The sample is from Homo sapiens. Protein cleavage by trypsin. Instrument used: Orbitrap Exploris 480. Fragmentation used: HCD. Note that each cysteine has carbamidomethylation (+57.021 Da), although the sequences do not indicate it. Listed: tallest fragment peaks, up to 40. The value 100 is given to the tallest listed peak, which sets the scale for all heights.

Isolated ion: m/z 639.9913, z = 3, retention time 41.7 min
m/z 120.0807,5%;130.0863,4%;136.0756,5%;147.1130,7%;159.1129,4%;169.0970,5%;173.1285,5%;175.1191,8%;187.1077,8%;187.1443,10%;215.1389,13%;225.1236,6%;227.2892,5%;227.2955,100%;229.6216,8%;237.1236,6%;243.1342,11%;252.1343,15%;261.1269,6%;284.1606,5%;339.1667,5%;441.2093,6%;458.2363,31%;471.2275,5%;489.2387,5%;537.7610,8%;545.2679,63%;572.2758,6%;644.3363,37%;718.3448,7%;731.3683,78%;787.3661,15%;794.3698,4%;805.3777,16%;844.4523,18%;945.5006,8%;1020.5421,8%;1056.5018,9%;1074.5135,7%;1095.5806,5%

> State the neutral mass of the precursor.
1916.952 Da. Working: subtract the proton mass 1.00728 from the m/z, then multiply by 3.

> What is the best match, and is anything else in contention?
EIVM(ox)TQSPATLSVSPGER
Chance of being right: 0.99

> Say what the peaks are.
159.11 internal SV-CO
169.10 internal PA
175.12 y1
187.11 internal SV
215.14 a2
225.12 b2-H2O
229.62 y4²⁺
243.13 b2
284.16 internal VSP
441.21 y4-NH3
458.24 y4
471.23 b4-H2O
489.24 b4
545.27 y5
572.28 b5-H2O
644.34 y6
718.34 b6
731.37 y7
787.37 b7-H2O
805.38 b7
844.45 y8
945.50 y9
1056.50 b10-H2O
1074.51 b10
1095.58 y11-H2O

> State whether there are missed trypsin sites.
The peptide contains none.